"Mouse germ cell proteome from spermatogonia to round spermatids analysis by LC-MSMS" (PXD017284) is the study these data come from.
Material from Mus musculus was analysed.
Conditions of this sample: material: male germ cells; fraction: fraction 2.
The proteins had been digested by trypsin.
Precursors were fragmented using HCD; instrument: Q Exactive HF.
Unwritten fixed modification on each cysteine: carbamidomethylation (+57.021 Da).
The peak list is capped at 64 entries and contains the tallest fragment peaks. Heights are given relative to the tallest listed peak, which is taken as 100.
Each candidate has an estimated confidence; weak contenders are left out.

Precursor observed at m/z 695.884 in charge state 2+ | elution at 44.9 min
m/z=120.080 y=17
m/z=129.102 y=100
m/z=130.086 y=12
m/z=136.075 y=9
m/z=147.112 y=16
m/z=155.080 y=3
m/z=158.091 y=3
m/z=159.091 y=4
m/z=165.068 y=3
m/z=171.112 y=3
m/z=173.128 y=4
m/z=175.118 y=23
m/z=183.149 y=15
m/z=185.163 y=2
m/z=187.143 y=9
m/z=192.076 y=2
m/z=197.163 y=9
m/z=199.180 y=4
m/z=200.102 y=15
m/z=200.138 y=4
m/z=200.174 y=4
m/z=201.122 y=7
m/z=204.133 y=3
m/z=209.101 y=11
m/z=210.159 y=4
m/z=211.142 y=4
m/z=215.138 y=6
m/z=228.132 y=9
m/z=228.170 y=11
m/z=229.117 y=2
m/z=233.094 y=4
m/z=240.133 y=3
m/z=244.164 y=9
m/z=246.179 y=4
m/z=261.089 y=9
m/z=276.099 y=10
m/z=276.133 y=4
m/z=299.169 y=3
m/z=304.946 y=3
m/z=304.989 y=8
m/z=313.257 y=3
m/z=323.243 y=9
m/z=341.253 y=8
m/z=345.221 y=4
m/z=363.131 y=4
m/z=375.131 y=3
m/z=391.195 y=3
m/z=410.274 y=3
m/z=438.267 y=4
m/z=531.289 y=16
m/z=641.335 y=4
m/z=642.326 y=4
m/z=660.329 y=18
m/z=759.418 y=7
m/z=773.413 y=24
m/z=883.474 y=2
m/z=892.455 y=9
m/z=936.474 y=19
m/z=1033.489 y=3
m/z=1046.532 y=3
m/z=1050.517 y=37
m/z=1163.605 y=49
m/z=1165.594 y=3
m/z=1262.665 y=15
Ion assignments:
- 136.075: imm Y
- 158.091: y1-NH3+
- 171.112: internal-AV
- 175.118: y1+
- 200.138: internal-IN-CO
- 200.174: a2+
- 210.159: b2-H2O+
- 211.142: b2-NH3+
- 228.132: internal-IN
- 228.170: b2+
- 313.257: a3+
- 323.243: b3-H2O+
- 341.253: b3+
- 345.221: y3+
- 391.195: internal-INY
- 438.267: b4-NH3+
- 531.289: y5+
- 660.329: y6+
- 773.413: y7+
- 936.474: y8+
- 1033.489: y9-NH3+
- 1050.517: y9+
- 1163.605: y10+
- 1262.665: y11+
Suggested sequence: KVINYLEGEAVR (prob. 99%)
Modified residues: none; Calculated monoisotopic mass: 1389.7616 Da; Explained intensity: 45%; Backbone bonds with an ion: 9 of 11; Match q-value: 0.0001; Protein's organism: Mus musculus; Order not fixed by the main ion series: G8-E9, A10-V11